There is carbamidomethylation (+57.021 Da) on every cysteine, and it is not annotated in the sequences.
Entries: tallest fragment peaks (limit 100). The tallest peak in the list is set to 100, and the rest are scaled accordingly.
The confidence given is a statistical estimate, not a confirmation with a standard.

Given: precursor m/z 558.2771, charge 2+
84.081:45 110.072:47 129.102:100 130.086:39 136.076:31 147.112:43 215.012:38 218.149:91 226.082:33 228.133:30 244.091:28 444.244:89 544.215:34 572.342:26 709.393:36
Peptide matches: {"(+42.01)-SNYHKPEAK": 0.99}
Elemental formula: C49H74N14O16
Matched intensity: 90%
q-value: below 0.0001
Annotation:
ion	m/z
Imm-K-NH3	84.081
Imm-H	110.072
y1-H2O	129.102
y1-NH3	130.086
Imm-Y	136.076
y1	147.112
y2	218.149
b2-H2O	226.082
b2	244.091
y4	444.244
b4	544.215
y5	572.342
y6	709.393

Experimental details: The analysed material came from Nasonia vitripennis. Digestion was done with trypsin. Source instrument: Q Exactive HF.